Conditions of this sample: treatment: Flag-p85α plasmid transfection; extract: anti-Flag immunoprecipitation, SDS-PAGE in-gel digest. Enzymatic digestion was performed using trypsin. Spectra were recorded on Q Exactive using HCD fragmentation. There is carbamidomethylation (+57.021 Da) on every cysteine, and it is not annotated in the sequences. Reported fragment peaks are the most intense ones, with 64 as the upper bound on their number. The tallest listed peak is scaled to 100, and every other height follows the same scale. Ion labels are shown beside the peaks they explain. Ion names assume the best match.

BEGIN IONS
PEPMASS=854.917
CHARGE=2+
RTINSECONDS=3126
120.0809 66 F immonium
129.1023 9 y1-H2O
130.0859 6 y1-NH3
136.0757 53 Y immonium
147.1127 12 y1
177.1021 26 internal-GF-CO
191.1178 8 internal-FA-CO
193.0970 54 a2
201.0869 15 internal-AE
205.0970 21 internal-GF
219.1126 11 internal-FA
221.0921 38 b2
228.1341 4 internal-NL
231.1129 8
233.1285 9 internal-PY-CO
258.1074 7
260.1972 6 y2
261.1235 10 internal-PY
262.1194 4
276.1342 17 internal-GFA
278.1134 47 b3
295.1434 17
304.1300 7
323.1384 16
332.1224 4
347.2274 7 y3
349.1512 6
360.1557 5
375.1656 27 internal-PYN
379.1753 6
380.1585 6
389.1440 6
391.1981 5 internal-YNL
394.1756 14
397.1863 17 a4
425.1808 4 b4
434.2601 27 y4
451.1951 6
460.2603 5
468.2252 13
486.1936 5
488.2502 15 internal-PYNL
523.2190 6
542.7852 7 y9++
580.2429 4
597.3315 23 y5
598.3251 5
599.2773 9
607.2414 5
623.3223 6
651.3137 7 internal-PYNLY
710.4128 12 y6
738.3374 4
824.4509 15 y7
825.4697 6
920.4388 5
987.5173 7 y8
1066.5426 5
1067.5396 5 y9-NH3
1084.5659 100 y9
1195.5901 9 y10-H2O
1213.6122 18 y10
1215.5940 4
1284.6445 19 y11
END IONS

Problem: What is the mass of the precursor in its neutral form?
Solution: Mass (neutral) 1707.819 Da, computed as (m/z − 1.00728) × 2.

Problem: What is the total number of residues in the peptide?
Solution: 15 residues in total.

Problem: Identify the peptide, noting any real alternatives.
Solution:
- GYGFAEPYNLYSSLK (0.99)

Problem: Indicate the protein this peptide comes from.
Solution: Phosphatidylinositol 3-kinase regulatory subunit gamma (PIK3R3, Q92569), residues 412 to 426 (shared; other genes: 1).

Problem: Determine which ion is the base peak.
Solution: You are looking at y9 at m/z 1084.5659, which corresponds to the last 9 residues (PYNLYSSLK), charge 1+.

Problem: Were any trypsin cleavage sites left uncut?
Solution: No.

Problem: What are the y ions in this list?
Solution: y1, y2, y3, y4, y5, y6, y7, y8, y9, y10 and y11.